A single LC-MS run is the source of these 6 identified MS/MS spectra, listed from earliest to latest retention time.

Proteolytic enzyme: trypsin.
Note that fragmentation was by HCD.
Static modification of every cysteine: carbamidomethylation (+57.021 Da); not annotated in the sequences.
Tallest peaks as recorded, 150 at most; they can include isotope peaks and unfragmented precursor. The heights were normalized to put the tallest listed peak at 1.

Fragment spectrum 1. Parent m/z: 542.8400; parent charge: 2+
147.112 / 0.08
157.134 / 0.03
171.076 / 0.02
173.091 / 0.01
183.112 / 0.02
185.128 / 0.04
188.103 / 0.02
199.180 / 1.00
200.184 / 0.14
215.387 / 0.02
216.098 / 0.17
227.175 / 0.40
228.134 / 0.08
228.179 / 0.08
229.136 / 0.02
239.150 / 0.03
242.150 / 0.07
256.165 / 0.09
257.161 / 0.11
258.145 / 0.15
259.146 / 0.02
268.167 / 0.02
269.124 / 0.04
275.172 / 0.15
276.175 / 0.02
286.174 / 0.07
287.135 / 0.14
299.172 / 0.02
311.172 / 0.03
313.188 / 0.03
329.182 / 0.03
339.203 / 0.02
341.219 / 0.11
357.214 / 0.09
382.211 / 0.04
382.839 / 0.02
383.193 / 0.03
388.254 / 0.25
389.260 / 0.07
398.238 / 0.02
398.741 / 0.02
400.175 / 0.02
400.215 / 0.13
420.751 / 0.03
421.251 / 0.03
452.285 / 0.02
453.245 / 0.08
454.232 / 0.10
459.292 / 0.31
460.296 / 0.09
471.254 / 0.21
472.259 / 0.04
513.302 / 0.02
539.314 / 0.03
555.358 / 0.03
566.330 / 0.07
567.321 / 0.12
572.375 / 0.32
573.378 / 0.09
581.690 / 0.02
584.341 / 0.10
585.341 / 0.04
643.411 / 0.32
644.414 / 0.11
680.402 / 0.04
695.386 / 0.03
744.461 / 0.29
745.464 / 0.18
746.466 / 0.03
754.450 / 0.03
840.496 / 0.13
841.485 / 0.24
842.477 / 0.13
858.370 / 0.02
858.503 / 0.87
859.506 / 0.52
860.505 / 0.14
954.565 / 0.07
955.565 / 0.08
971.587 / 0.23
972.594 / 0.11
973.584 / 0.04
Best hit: ILNTALALQK
Certainty: 0.99
Theoretical neutral mass: 1083.6652 Da | Mass error: +0.2 ppm | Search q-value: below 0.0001 | Order not fixed by the main ion series: none
Annotated peaks: a2 (199.180) | y8 (858.503) | y8 13C (859.506) | b2 (227.175) | y6 (643.411) | y5 (572.375) | y4 (459.292) | y7 (744.461) | y3 (388.254) | y9 (971.587) | y7 13C (745.464) | internal-NT (216.098) | y2 (275.172) | y2-NH3 (258.145) | y8 13C2 (860.505) | a2 13C (200.184) | internal-NTA (287.135) | internal-LNTA (400.215) | y8-H2O (840.496) | b3 (341.219) | y6 13C (644.414) | y2-H2O (257.161) | y9 13C (972.594) | y4 13C (460.296) | y5 13C (573.378) | internal-ALA (256.165) | internal-TALA (357.214) | y1 (147.112) | internal-LN (228.134) | y9-NH3 13C (955.565) | b2 13C (228.179) | y9-NH3 (954.565) | internal-LQ (242.150) | internal-TAL (286.174) | y3 13C (389.260) | internal-NTA-H2O (269.124) | internal-AL (185.128) | b7-NH3 (680.402) | y7 13C2 (746.466) | y8-H2O^2 (420.751) | internal-ALQ (313.188) | y8-H2O^2 13C (421.251) | internal-LNT-H2O (311.172) | internal-AL-CO (157.134) | internal-LNT (329.182) | internal-TAL-H2O (268.167) | y2 13C (276.175) | y2-NH3 13C (259.146) | b5 (513.302) | internal-NT-CO (188.103) | internal-LN 13C (229.136) | internal-TA (173.091)

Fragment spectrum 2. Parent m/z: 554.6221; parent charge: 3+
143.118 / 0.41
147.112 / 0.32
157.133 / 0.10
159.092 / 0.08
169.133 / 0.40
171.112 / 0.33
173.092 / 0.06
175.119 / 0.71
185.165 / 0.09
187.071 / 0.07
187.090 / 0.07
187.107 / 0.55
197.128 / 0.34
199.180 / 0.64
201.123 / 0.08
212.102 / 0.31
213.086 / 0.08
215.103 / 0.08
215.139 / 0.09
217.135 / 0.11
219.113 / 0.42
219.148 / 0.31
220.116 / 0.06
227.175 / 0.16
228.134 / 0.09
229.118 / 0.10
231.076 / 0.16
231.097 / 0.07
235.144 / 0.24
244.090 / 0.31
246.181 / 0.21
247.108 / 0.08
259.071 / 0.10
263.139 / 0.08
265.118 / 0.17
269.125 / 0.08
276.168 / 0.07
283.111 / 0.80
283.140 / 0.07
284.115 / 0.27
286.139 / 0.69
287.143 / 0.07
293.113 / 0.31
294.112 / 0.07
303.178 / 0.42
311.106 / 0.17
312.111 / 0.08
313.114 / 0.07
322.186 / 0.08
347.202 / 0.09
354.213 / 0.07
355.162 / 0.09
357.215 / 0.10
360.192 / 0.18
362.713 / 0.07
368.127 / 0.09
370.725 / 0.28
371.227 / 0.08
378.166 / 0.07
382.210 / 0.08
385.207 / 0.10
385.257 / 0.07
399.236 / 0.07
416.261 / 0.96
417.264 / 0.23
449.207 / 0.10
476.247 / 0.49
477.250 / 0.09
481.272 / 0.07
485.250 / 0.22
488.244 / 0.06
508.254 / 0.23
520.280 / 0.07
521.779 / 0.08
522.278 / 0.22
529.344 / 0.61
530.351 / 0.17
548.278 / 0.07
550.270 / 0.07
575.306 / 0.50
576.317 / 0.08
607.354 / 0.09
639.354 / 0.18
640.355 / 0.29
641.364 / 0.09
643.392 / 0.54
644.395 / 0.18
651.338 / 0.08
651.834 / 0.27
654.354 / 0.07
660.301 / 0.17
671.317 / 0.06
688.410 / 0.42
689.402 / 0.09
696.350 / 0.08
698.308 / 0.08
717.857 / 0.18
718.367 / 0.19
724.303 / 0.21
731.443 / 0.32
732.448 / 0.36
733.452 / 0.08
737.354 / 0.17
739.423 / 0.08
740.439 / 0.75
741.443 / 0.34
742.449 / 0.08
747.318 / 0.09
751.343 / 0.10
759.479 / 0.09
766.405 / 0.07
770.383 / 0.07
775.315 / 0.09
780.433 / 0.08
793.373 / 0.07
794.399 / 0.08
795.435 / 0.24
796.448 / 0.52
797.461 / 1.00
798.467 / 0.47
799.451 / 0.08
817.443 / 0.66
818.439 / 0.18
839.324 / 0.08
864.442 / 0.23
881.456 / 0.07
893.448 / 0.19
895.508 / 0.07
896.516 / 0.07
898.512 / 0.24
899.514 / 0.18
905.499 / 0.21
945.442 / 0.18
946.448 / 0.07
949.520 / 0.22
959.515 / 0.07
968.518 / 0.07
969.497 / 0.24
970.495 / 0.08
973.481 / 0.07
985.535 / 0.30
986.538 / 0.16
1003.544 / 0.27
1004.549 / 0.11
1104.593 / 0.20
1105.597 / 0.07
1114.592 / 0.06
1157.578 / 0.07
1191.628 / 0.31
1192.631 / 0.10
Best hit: VADVYESTGPNIIQR
Certainty: 0.99
Theoretical neutral mass: 1660.8420 Da | Mass error: +1.5 ppm | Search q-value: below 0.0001 | Order not fixed by the main ion series: V1-A2
Annotated peaks: y7 (797.461) | y3 (416.261) | y6 (740.439) | y1 (175.119) | b3 (286.139) | y4 (529.344) | y5 (643.392) | y7 13C (798.467) | y2 (303.178) | a2 (143.118) | y6 13C (741.443) | b2 (171.112) | y9 (985.535) | y6^2 (370.725) | y8 (898.512) | y3 13C (417.264) | y5 13C (644.395) | y8 13C (899.514) | y4 13C (530.351) | y9 13C (986.538) | b4 (385.207) | a4 (357.215) | y6^2 13C (371.227) | internal-GPNI (382.210) | y6 13C2 (742.449) | y7-NH3 (780.433) | internal-GPN (269.125) | b3 13C (287.143) | y9-NH3 (968.518) | y7^2 (399.236) | internal-DVY (378.166) | y10 (1114.592)

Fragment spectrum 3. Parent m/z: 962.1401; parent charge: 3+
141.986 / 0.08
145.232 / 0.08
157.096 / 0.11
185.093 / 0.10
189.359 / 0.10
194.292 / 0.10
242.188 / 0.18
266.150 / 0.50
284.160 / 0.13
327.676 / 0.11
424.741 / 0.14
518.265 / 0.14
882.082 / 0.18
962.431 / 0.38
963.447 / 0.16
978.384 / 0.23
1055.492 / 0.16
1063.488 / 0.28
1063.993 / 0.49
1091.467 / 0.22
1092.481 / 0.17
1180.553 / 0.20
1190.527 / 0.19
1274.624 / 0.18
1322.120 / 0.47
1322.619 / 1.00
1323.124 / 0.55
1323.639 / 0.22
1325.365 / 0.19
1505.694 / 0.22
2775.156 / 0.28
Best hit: IKPSVYAPASVHESDLVLEDEEEEAK
Certainty: 0.90
Theoretical neutral mass: 2883.4026 Da | Mass error: -1.4 ppm | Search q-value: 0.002 | Order not fixed by the main ion series: I1-K2, P3-V5, Y6-A7, P8-E13, S14-L16, E19-K26
Annotated peaks: y24^2 13C (1322.619) | y24^2 13C2 (1323.124) | internal-PSV-H2O (266.150) | y19^2 13C (1063.993) | y24^2 (1322.120) | y19^2 (1063.488) | y8 (978.384) | y9 (1091.467) | y13 (1505.694) | y21^2 (1180.553) | y10 (1190.527) | b2 (242.188) | internal-PSV (284.160)

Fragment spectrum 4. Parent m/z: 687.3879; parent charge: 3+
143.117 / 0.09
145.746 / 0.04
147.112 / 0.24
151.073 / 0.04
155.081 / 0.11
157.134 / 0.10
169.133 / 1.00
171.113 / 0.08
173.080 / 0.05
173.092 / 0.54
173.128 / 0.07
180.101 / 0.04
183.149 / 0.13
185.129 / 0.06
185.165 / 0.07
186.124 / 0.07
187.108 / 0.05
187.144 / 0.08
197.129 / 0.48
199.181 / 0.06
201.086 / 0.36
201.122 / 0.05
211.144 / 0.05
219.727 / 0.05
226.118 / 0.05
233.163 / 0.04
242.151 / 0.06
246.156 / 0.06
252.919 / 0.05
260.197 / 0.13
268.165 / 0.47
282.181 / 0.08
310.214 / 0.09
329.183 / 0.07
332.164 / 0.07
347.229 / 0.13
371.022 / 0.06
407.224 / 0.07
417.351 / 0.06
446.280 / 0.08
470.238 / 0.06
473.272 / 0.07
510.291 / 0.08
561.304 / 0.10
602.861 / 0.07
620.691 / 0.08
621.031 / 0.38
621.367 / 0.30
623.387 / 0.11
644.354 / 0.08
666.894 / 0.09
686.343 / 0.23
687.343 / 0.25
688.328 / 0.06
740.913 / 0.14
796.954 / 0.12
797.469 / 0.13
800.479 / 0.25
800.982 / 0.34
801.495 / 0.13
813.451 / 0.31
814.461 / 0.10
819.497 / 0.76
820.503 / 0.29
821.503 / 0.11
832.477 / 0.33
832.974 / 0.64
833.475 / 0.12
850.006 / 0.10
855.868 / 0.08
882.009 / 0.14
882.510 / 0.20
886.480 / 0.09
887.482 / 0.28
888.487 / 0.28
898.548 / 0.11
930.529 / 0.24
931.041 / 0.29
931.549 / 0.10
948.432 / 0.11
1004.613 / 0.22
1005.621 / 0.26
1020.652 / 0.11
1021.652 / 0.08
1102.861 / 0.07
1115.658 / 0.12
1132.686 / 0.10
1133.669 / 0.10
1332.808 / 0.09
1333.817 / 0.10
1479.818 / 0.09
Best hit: AEPVALM[Oxidation]SLQGKPVLYSLK
Certainty: 0.99
Theoretical neutral mass: 2059.1387 Da | Mass error: +1.5 ppm | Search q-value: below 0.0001 | Order not fixed by the main ion series: A1-E2, S8-L9, G11-K12, P13-L15
Annotated peaks: y7 (819.497) | y15^2 13C (832.974) | a2 (173.092) | internal-PVA (268.165) | b2 (201.086) | y15-CH4SO^2 13C (800.982) | y15^2 (832.477) | y7 13C (820.503) | y9 13C (1005.621) | y15-CH4SO^2 (800.479) | y17^2 (930.529) | y1 (147.112) | y9 (1004.613) | y16^2 13C (882.510) | y16^2 (882.009) | y3 (347.229) | y7-H2O (801.495) | y2 (260.197) | y10-NH3 (1115.658) | y15^2 13C2 (833.475) | y14^2 (796.954) | y7 13C2 (821.503) | y16-CH4SO^2 (850.006) | y12 13C (1333.817) | y10 (1132.686) | y12^2 (666.894) | internal-PVL (310.214) | y13 (1479.818) | y12 (1332.808) | y17^3 (620.691) | y4 (510.291) | internal-SLQ (329.183) | internal-PVLY (473.272) | internal-ALM[Oxidation] (332.164)

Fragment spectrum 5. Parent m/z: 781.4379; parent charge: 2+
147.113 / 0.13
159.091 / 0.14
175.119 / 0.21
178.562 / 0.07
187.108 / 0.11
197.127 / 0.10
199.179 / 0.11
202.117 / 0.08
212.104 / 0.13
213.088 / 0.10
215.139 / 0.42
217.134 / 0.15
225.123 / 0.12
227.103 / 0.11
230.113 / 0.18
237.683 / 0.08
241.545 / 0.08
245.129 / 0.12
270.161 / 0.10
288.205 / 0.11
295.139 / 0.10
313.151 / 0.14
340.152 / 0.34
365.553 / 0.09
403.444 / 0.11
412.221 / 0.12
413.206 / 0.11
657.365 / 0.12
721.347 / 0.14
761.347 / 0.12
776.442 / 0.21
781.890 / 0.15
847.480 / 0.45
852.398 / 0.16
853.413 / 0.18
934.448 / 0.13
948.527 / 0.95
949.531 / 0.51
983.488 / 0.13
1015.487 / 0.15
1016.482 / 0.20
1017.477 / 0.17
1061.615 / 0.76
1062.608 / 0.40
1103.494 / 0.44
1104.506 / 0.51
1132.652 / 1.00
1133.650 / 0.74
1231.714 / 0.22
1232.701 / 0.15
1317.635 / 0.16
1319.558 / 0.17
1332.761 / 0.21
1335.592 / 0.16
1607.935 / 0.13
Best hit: QTTVALTANQVLFR
Certainty: 0.99
Theoretical neutral mass: 1560.8624 Da | Mass error: -0.7 ppm | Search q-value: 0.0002 | Order not fixed by the main ion series: Q1-T2, N9-F13
Annotated peaks: y10 (1132.652) | y8 (948.527) | y9 (1061.615) | y10 13C (1133.650) | y8 13C (949.531) | y7 (847.480) | internal-LT (215.139) | y11 (1231.714) | y1 (175.119) | y12 (1332.761) | y6 (776.442) | b2 (230.113) | b3-H2O (313.151) | b2-H2O (212.104) | b4-H2O (412.221) | b4-NH3 (413.206) | internal-LT-H2O (197.127) | b2-NH3 (213.088) | a2 (202.117)

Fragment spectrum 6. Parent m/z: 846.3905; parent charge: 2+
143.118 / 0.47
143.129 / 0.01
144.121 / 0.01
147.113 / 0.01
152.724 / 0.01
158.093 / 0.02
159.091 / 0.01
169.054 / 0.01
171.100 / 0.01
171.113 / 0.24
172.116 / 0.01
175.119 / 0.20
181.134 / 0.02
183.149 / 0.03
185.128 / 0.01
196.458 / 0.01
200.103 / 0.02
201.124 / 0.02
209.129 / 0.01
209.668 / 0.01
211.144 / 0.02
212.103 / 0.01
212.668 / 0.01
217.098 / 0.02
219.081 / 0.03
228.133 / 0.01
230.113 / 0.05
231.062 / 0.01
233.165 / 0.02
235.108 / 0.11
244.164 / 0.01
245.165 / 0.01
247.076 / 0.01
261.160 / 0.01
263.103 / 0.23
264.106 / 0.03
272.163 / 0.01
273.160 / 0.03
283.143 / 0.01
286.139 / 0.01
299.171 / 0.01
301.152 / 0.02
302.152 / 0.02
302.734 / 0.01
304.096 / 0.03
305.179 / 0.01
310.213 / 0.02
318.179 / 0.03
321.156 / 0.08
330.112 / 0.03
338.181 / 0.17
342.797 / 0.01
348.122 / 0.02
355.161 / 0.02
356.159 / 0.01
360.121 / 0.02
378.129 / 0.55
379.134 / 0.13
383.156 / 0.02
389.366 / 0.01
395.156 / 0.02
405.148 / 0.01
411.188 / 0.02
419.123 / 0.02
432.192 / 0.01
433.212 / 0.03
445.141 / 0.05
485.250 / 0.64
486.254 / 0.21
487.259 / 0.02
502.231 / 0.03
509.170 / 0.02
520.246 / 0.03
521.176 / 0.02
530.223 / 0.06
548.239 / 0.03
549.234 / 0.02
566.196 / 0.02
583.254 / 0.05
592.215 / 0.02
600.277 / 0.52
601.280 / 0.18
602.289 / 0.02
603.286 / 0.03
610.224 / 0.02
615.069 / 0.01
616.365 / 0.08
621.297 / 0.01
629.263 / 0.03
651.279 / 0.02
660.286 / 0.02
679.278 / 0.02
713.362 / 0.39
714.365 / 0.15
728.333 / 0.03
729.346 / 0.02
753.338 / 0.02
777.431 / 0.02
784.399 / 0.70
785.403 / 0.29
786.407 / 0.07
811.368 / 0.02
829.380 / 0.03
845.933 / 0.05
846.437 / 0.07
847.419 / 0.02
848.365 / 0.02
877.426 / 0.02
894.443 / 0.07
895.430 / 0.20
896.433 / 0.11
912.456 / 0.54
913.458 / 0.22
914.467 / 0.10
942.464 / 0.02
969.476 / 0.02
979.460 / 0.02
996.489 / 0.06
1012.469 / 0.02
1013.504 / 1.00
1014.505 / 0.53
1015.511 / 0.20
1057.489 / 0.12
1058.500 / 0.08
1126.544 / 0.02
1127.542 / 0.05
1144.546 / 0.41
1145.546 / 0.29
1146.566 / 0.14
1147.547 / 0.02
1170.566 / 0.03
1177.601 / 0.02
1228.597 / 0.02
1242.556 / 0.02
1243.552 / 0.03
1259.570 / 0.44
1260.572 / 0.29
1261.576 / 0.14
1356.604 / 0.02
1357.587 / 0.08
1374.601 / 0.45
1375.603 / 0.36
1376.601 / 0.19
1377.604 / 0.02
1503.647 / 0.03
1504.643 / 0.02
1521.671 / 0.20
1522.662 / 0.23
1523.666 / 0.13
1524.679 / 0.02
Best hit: GIFDDMTQAIDFYR
Certainty: 0.99
Theoretical neutral mass: 1690.7661 Da | Mass error: +0.2 ppm | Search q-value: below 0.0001 | Order not fixed by the main ion series: G1-I2
Annotated peaks: y8 (1013.504) | y6 (784.399) | y3 (485.250) | internal-FDD (378.129) | y7 (912.456) | y8 13C (1014.505) | y4 (600.277) | a2 (143.118) | y11 (1374.601) | y10 (1259.570) | y9 (1144.546) | y5 (713.362) | y11 13C (1375.603) | y6 13C (785.403) | y10 13C (1260.572) | y9 13C (1145.546) | b2 (171.113) | y12 13C (1522.662) | internal-FD (263.103) | y7 13C (913.458) | y3 13C (486.254) | y7-NH3 (895.430) | y12 (1521.671) | y1 (175.119) | y8 13C2 (1015.511) | y11 13C2 (1376.601) | y4 13C (601.280) | y2 (338.181) | y5 13C (714.365) | y10 13C2 (1261.576) | y12 13C2 (1523.666) | internal-FDD 13C (379.134) | y7-NH3 13C (896.433) | internal-FD-CO (235.108) | y7 13C2 (914.467) | y2-NH3 (321.156) | y6 13C2 (786.407) | y7-H2O (894.443) | b5-H2O (530.223) | y4-NH3 (583.254) | internal-TQ (230.113) | b3 (318.179) | y10-NH3 13C (1243.552) | y12-H2O (1503.647) | b5 (548.239) | internal-FD 13C (264.106) | b4 (433.212) | internal-DM-CO (219.081) | internal-DMT-H2O (330.112) | internal-TQA (301.152) | y11 13C3 (1377.604) | internal-IF-CO (233.165) | internal-DMT (348.122) | y10-NH3 (1242.556) | a6 (651.279) | y12 13C3 (1524.679) | y9-H2O (1126.544) | y12-H2O 13C (1504.643) | y1-NH3 (158.093) | internal-FDDM (509.170) | internal-QA (200.103) | y3 13C2 (487.259) | b6 (679.278) | internal-MTQA (432.192) | internal-DD (231.062) | internal-IF (261.160) | internal-DM (247.076) | a2 13C (144.121) | internal-TQ-H2O (212.103) | internal-AI (185.128) | b2 13C (172.116)